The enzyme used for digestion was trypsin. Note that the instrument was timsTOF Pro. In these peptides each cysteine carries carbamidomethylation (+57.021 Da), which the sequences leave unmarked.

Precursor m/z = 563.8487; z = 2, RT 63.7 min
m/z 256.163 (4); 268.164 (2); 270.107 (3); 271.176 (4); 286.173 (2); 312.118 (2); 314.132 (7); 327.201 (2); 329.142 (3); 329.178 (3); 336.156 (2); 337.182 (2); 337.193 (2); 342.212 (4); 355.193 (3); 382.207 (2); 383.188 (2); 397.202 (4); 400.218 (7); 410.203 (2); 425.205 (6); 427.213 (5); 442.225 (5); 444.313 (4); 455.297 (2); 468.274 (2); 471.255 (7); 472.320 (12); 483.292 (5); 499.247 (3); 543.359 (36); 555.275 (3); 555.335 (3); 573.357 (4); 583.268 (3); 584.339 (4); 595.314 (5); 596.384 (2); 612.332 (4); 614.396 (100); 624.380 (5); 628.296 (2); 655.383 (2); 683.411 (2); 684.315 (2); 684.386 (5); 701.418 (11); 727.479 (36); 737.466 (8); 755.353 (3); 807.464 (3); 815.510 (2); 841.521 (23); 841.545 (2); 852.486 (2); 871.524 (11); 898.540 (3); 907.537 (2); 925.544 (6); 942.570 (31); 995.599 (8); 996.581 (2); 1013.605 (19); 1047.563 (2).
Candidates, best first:
- IATNIAALALR - secure, 99%
PTMs: none; Calculated mass: 1125.6870 Da; Share of listed intensity explained: 67%; Cleavages seen: 7 of 10; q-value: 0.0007; Precursor neutral mass: 1125.683 Da; Residues the ladder does not order: L8-R11
Ion assignments:
256.163,internal-IAA
268.164,b3-H2O
271.176,y2-NH3
286.173,b3
327.201,internal-AALA
329.178,internal-TNI
342.212,y3-NH3
382.207,b4-H2O
383.188,b4-NH3
400.218,b4
455.297,y4-NH3
472.320,y4
543.359,y5
555.335,precursor-NH3 2+
584.339,b6
614.396,y6
727.479,y7
841.521,y8
925.544,y9-NH3
942.570,y9
995.599,y10-H2O
996.581,y10-NH3
1013.605,y10